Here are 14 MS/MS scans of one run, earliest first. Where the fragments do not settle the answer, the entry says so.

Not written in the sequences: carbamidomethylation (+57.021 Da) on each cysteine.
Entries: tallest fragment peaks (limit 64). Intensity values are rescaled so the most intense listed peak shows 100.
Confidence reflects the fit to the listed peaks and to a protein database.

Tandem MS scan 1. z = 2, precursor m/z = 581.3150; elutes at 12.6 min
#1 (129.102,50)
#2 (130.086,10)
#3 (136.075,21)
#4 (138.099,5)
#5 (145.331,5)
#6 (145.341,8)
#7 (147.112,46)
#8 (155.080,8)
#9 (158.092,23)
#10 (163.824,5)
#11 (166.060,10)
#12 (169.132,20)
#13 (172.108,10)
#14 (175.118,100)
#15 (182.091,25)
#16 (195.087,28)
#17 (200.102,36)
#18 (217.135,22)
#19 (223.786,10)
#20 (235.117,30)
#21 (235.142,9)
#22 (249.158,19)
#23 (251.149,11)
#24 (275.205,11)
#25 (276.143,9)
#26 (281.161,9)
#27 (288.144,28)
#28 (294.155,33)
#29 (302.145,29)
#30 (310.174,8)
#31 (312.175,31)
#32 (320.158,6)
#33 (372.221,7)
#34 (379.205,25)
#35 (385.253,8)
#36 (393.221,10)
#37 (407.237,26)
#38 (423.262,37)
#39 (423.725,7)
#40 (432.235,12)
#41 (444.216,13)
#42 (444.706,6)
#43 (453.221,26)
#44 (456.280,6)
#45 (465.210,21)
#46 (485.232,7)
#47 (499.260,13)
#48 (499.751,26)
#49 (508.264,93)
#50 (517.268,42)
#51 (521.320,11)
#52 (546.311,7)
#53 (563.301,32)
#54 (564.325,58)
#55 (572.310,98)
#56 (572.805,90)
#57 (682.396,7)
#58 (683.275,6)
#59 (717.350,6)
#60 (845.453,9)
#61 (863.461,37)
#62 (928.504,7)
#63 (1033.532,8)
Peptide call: none found

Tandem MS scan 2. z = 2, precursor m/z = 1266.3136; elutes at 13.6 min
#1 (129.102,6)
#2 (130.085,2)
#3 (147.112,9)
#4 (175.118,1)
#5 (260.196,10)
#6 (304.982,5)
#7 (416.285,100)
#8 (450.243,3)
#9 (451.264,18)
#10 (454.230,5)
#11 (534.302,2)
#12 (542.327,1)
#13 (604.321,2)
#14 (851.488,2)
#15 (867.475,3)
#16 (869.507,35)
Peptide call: no peptide assigned

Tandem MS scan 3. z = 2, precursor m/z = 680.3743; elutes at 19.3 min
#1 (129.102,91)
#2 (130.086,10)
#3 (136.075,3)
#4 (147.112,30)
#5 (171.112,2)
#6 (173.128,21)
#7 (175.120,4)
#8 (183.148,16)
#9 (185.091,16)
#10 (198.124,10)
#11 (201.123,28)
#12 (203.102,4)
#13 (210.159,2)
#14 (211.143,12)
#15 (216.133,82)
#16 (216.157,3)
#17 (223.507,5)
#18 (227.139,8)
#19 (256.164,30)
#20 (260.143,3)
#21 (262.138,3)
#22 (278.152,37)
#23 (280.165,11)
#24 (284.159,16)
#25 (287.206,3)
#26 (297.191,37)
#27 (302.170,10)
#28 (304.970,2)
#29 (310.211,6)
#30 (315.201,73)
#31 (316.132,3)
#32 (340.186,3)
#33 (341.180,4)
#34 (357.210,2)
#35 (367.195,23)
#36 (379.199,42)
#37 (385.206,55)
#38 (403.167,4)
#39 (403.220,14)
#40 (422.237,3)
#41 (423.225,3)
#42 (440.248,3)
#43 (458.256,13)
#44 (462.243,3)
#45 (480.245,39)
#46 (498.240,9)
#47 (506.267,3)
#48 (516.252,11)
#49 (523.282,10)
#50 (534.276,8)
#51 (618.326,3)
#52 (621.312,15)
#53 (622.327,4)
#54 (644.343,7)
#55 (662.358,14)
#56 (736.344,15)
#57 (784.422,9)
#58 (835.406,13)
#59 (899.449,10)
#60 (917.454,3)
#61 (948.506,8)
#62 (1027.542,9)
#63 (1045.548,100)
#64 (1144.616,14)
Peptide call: SKVPLVDSSGKDK
Probability: 99%
Explained intensity: 52%
Bond coverage: 7 of 12
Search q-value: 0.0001
Protein match: Melanoma-associated antigen B4 (Mageb4, A2A9R3)
Protein's organism: Mus musculus
Order not shown by the fragments: S1-K2, P4-L5, S8-K11
Peak identities:
129.102  y1-H2O
130.086  y1-NH3
147.112  y1
183.148  int. PL-CO
198.124  b2-H2O
211.143  int. PL
216.133  b2
262.138  y2
287.206  a3
297.191  b3-H2O
310.211  int. VPL
315.201  b3
523.282  y10++
621.312  y6
736.344  y7
835.406  y8
1027.542  y10-H2O
1045.548  y10
1144.616  y11

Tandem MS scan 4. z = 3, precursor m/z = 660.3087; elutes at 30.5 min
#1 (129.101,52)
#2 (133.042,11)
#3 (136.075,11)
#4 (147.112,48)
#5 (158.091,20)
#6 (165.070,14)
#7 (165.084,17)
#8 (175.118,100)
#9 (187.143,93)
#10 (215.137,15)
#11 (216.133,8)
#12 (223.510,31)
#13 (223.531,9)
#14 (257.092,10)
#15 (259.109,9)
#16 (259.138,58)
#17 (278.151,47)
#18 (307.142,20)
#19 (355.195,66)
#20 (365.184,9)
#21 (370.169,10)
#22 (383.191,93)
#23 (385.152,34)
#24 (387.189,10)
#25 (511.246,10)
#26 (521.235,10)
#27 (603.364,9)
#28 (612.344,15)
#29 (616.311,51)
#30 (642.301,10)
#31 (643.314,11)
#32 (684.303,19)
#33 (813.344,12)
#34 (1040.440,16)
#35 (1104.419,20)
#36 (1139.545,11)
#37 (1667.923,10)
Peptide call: no peptide assigned

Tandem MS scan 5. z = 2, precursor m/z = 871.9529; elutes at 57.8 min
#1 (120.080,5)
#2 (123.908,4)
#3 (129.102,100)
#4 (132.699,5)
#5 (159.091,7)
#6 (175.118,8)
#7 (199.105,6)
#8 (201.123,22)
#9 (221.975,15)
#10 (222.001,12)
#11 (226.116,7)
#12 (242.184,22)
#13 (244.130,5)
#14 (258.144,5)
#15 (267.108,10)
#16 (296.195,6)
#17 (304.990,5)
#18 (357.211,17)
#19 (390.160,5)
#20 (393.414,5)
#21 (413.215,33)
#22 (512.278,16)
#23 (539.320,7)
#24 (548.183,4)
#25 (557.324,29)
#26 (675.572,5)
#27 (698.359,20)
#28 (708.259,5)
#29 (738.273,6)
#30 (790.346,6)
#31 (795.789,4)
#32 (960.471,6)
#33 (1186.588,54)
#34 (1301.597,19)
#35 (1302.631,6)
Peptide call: LSLKDPEYVWVHEK
Probability: 90%
Explained intensity: 76%
Bond coverage: 6 of 13
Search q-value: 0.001
Protein match: Probable ATP-dependent RNA helicase DDX10 (Ddx10, Q80Y44)
Protein's organism: Mus musculus
Order not shown by the fragments: L1-S2, L3-K4, P6-V9, H12-K14
Peak identities:
129.102  y1-H2O
159.091  immonium W
201.123  b2
242.184  int. LK
244.130  int. KD
258.144  y2-H2O
267.108  int. HE
296.195  b3-H2O
357.211  int. LKD
413.215  y3
512.278  y4
539.320  b5-H2O
557.324  b5
698.359  y5
1186.588  y9
1301.597  y10

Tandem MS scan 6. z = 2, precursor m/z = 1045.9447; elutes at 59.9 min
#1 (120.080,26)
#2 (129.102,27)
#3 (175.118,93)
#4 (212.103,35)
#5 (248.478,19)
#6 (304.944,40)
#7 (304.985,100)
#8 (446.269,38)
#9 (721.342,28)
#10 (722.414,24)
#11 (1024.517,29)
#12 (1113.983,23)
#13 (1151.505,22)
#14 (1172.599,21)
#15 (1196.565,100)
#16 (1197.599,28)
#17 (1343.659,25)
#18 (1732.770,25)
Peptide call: NPM[+15.9949]CDNFGDQSSYISAIR
Probability: 90%
Explained intensity: 38%
Bond coverage: 6 of 17
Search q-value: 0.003
Protein match: Nuclear RNA export factor 1 (Nxf1, Q99JX7)
Protein's organism: Mus musculus
Order not shown by the fragments: N1-P2, C4-N6, F7-S12, Y13-I14, S15-I17
Peak identities:
120.080  immonium F
175.118  y1
212.103  b2
446.269  y4
722.414  y6
1343.659  y12
1732.770  y15

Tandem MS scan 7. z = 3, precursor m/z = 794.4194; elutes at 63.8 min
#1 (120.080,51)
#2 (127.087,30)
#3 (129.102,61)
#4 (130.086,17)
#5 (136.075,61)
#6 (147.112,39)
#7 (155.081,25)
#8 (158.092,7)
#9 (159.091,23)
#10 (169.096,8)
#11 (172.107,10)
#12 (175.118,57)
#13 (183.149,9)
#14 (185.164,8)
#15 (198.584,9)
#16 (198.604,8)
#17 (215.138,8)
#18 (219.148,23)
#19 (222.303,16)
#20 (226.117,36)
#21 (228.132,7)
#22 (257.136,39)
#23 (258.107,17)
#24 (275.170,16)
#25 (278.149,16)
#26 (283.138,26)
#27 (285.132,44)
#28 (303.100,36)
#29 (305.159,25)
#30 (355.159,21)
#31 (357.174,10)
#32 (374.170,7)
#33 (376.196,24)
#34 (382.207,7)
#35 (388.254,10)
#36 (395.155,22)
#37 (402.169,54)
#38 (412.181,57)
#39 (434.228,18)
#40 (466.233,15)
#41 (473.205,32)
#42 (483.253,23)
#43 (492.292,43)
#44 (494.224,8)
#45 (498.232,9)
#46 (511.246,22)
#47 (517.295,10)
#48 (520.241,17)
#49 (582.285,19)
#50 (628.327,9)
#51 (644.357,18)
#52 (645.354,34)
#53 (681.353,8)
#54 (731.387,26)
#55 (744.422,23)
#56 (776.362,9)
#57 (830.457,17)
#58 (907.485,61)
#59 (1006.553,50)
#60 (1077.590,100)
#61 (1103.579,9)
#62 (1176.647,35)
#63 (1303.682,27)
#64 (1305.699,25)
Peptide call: no reliable match

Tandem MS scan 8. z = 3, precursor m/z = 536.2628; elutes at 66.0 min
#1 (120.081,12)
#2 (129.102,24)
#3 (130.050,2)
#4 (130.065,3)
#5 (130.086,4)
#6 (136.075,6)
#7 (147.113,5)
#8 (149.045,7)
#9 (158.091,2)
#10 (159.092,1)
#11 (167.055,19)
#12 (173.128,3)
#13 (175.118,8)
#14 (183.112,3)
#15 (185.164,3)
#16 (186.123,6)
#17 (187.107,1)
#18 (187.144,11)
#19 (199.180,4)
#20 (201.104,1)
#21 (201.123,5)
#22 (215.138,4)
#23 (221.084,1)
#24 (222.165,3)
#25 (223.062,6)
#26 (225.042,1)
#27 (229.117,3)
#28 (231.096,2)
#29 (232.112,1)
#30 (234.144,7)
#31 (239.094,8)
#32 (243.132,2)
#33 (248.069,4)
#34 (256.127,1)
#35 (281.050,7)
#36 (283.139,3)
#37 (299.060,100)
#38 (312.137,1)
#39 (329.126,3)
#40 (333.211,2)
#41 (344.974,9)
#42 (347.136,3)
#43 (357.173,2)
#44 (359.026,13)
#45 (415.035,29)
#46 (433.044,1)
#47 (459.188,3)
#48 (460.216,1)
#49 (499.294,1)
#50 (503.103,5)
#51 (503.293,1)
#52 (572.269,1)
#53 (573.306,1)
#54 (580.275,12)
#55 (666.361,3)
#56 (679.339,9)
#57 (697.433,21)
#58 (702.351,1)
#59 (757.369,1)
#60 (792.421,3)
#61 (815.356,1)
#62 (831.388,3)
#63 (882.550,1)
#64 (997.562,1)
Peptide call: LDQPMTEIVSCVSK
Probability: 90%
Explained intensity: 18%
Bond coverage: 8 of 13
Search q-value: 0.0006
Protein match: Ubiquitin-like modifier-activating enzyme 1 Y (Uba1y, P31254)
Protein's organism: Mus musculus
Order not shown by the fragments: L1-D2, P4-E7, S10-C11
Peak identities:
129.102  y1-H2O
130.086  y1-NH3
147.113  y1
201.123  a2
229.117  b2
234.144  y2
333.211  y3
357.173  b3
580.275  y5
679.339  y6
792.421  y7
815.356  b7

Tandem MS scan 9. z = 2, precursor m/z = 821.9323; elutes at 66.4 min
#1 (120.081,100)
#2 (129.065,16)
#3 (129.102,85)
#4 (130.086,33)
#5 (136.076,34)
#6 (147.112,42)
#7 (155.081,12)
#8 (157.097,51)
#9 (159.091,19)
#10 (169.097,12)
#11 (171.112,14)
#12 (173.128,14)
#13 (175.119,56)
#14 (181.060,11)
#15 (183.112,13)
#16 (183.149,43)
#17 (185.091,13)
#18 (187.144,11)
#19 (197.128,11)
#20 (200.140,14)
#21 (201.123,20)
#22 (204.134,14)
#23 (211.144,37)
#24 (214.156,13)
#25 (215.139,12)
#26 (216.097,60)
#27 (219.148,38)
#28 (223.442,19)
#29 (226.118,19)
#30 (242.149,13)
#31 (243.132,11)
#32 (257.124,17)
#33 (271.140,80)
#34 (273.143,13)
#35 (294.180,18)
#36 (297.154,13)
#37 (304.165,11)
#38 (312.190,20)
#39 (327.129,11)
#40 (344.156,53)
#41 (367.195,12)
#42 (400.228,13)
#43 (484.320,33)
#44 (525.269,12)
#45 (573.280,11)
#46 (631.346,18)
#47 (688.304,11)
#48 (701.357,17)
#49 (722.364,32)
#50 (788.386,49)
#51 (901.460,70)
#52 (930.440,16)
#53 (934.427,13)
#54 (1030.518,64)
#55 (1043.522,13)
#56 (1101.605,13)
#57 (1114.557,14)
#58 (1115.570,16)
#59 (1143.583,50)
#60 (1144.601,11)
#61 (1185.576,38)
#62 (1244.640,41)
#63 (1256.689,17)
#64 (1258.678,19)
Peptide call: STPLTLEISPDNSLR
Probability: 98%
Explained intensity: 23%
Bond coverage: 7 of 14
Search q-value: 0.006
Protein match: E3 ubiquitin-protein ligase PDZRN3 (Pdzrn3, Q69ZS0)
Protein's organism: Mus musculus
Order not shown by the fragments: S1-L4, P10-L14
Peak identities:
175.119  y1
294.180  int. TPL-H2O
312.190  int. TPL
327.129  int. PDN
701.357  y6
788.386  y7
901.460  y8
1030.518  y9
1143.583  y10
1244.640  y11

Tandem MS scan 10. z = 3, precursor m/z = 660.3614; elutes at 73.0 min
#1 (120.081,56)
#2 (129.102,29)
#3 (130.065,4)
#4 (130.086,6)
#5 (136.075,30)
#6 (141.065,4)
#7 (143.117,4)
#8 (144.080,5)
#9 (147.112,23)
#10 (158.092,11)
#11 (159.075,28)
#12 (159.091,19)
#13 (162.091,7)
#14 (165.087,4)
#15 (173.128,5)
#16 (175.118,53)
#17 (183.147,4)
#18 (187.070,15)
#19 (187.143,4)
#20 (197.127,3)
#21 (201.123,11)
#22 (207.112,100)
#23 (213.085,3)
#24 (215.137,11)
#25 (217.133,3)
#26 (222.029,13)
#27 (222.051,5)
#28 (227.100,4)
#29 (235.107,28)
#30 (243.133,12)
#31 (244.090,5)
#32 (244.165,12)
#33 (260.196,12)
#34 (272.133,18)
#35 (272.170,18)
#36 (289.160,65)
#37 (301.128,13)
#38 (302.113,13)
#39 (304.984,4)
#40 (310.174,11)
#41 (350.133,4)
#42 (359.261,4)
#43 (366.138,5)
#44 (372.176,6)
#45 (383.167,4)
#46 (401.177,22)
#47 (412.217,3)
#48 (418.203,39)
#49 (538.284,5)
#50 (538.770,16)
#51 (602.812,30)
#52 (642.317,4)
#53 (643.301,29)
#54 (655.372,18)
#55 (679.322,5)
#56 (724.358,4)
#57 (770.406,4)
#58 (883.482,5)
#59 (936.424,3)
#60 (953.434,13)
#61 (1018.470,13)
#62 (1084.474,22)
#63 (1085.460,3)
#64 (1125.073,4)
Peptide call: DAGQGLLTVQILDPEGKPK
Probability: 85%
Explained intensity: 15%
Bond coverage: 7 of 18
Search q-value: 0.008
Protein match: Filamin-C (Flnc, Q8VHX6)
Protein's organism: Mus musculus
Order not shown by the fragments: D1-A2, Q4-I11, P14-K17
Peak identities:
129.102  y1-H2O
130.086  y1-NH3
147.112  y1
159.075  a2
187.070  b2
244.090  b3
244.165  y2
655.372  y6
770.406  y7
883.482  y8

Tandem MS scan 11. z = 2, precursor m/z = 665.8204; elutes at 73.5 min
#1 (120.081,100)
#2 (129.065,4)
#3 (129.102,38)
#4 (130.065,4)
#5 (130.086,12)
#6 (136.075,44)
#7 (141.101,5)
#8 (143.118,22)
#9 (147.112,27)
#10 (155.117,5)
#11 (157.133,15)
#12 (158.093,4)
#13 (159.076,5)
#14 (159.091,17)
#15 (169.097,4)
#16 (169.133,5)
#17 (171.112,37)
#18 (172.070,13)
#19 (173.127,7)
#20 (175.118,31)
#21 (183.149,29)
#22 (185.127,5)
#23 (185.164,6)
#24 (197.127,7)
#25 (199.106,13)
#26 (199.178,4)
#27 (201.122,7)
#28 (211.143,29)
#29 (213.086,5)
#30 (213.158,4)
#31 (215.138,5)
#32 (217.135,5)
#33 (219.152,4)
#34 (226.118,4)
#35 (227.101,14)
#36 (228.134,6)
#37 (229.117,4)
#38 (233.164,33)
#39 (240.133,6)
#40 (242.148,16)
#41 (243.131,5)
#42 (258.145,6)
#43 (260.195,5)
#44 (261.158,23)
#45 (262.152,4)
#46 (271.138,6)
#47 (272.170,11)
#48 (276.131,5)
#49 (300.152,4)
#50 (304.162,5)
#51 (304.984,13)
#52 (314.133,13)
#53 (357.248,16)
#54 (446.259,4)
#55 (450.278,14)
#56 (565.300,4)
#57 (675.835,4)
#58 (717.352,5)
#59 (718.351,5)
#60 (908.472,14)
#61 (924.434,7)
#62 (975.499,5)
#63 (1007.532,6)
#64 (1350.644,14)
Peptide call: none found

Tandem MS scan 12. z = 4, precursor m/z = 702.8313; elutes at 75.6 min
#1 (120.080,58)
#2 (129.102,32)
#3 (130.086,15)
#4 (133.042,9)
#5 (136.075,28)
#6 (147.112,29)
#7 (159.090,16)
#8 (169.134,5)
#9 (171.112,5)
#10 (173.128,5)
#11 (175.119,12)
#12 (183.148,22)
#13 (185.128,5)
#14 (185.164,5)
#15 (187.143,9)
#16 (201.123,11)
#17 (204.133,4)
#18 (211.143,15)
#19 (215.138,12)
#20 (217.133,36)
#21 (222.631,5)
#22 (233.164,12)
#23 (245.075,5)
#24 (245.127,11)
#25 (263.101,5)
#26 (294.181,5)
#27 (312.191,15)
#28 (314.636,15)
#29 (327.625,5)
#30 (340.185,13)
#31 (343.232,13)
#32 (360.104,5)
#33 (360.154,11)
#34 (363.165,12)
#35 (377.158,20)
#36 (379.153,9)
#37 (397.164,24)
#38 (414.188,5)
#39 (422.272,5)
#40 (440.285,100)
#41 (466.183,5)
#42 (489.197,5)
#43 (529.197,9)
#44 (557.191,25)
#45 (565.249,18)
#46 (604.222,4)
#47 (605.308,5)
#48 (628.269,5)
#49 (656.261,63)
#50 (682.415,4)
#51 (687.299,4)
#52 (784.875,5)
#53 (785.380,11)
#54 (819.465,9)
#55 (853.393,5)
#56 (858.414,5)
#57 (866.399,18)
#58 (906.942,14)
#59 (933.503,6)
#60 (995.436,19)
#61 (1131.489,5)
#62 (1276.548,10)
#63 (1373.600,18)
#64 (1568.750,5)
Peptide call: no reliable match

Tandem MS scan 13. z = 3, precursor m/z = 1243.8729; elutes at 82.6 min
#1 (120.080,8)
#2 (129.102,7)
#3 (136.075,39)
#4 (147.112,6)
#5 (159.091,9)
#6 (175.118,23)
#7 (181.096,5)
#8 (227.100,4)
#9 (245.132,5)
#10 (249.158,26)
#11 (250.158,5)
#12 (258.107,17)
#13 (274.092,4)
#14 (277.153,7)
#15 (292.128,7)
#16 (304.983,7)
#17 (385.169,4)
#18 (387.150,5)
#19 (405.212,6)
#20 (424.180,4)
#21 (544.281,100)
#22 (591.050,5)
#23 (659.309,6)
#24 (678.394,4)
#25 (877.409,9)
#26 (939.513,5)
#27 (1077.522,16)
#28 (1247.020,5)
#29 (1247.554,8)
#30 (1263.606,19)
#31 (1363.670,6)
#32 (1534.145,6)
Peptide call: not identified

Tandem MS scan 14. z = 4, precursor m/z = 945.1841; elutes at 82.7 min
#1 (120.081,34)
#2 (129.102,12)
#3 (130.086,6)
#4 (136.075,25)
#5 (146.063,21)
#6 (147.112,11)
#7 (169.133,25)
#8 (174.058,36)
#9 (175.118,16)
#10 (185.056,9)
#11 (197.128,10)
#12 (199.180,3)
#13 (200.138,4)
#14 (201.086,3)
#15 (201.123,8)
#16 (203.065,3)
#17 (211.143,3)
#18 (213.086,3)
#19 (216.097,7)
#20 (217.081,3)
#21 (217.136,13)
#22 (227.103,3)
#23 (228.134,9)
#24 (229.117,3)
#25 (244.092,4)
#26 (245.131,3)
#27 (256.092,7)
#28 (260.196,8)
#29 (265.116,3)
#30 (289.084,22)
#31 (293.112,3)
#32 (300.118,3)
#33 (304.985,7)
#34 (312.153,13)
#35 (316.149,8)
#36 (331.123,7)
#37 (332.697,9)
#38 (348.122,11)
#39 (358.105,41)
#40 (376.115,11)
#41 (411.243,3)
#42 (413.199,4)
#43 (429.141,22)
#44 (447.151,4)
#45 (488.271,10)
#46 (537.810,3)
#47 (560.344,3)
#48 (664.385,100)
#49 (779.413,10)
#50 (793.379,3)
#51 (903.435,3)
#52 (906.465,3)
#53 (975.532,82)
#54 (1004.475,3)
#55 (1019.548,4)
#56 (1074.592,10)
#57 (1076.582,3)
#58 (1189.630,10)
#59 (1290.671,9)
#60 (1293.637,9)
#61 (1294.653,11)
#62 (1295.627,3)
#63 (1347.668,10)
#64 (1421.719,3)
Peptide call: no reliable match

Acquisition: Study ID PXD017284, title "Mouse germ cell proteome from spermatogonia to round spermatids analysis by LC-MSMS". Biological source: Mus musculus. Sample details: material: male germ cells; fraction: fraction 2. Digestion of the proteins employed trypsin. Peptides were fragmented with HCD and the spectra were recorded on Q Exactive HF.